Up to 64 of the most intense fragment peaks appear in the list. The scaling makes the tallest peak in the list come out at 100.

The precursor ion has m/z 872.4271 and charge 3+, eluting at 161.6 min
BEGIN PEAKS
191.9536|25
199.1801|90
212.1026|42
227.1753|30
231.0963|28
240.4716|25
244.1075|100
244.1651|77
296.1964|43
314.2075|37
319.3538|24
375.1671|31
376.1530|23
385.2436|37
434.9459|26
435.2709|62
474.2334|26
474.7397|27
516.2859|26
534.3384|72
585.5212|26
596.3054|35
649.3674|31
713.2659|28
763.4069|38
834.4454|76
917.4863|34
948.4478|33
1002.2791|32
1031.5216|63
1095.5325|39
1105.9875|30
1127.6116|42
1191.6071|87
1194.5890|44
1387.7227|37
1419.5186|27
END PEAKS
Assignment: ILSIADEGVSATEAYNM[+15.9949]ANDVLFR
Confidence: fairly confident
Backbone bonds with an ion: 8 of 23 | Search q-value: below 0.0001 | Protein: Cell division protein FtsZ (ftsZ, Q8KGD8)
Assignments: [(435.2709, "y3"), (534.3384, "y4"), (649.3674, "y5"), (763.4069, "y6"), (834.4454, "y7"), (1095.5325, "y9"), (227.1753, "b2"), (314.2075, "b3"), (917.4863, "y8-CH4SO"), (1031.5216, "y9-CH4SO"), (1194.5890, "y10-CH4SO"), (296.1964, "b3-H2O"), (199.1801, "a2"), (385.2436, "LSIA internal")]

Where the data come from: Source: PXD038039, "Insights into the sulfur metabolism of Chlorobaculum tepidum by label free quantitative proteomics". The biological source of the sample is Chlorobaculum tepidum TLS. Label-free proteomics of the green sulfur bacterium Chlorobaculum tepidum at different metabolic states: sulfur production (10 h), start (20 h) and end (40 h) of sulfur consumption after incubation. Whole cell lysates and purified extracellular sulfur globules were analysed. The sample: material: whole cell lysate; time: 40 hours post incubation. The digesting enzyme was trypsin. Fragmented using HCD.